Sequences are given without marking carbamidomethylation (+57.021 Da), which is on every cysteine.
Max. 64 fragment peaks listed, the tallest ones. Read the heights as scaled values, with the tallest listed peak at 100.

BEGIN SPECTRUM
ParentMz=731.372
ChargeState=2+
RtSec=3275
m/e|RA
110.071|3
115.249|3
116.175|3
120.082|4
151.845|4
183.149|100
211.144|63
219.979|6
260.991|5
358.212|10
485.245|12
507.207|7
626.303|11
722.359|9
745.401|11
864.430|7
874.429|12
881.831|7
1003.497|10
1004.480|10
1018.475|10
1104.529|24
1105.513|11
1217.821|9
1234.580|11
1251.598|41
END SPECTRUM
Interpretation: PIFTEEFLNHSK
Assignment confidence: near certain
Not ruled out: nothing close
Bond coverage: 4 of 11; Protein match: High mobility group protein 20A (HMG20A, Q9NP66); Location: 219-230; Measured neutral mass: 1460.729 Da; Stretches of unproven order: P1-I2, T4-E6, F7-L8, N9-K12
Annotation: imm H 110.071; imm F 120.082; a(2) 183.149; b(2) 211.144; b(3) 358.212; y(4) 485.245; FTEE internal 507.207; y(10)^2 626.303; precursor-H2O^2 722.359; y(6) 745.401; y(9) 1104.529; y(10)-NH3 1234.580; y(10) 1251.598

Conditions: Source species: Homo sapiens. Acquired with HCD fragmentation.